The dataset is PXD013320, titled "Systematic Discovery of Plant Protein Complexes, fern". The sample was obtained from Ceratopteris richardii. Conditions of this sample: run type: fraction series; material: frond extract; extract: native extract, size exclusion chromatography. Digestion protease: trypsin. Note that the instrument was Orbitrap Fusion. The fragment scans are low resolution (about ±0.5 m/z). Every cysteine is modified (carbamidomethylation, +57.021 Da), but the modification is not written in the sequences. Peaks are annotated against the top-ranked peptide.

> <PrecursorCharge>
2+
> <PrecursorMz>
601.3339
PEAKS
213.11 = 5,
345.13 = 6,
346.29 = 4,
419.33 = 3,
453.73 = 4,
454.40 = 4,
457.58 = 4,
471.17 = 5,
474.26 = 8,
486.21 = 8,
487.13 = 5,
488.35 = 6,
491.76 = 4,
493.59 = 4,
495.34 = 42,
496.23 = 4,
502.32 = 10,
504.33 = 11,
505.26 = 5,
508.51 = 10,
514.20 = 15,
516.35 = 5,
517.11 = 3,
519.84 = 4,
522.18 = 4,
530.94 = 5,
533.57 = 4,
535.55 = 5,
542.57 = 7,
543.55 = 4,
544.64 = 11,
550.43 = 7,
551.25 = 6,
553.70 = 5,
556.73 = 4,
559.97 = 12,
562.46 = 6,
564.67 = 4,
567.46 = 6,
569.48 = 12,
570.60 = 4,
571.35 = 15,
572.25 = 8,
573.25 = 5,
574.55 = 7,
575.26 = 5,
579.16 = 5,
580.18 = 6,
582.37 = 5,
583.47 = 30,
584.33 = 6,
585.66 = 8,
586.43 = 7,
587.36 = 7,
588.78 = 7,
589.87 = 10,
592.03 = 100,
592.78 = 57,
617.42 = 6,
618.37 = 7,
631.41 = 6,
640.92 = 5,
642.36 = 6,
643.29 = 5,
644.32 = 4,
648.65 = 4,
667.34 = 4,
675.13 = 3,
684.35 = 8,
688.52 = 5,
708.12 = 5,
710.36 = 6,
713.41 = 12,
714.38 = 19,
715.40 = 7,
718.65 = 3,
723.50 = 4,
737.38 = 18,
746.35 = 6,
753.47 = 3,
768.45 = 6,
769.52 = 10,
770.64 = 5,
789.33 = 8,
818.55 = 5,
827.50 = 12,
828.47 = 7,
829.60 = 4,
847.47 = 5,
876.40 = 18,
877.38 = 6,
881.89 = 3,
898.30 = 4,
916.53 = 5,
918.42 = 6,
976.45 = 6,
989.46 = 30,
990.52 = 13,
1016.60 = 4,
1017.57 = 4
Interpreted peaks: {"y4": 474.26, "y5 +P": 571.35, "y6 +A": 642.36, "y7 +M(+15.99)": 789.33, "y8 +S": 876.40, "y9 +L": 989.46, "y9++": 495.34, "y10++ +V": 544.64, "b2 +LV": 213.11, "y9-H2O++": 486.21, "b7-H2O": 710.36, "prec-H2O++": 592.03, "y8 M+1": 877.38, "y9 M+1": 990.52}
Candidates:
1. LVLSM(+15.99)APGLER (0.99)
Calculated monoisotopic mass: 1200.6536 Da
Error: -0.3 ppm
Share of listed intensity explained: 31%
Bond coverage: 7 of 10
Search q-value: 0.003
Precursor neutral mass: 1200.653 Da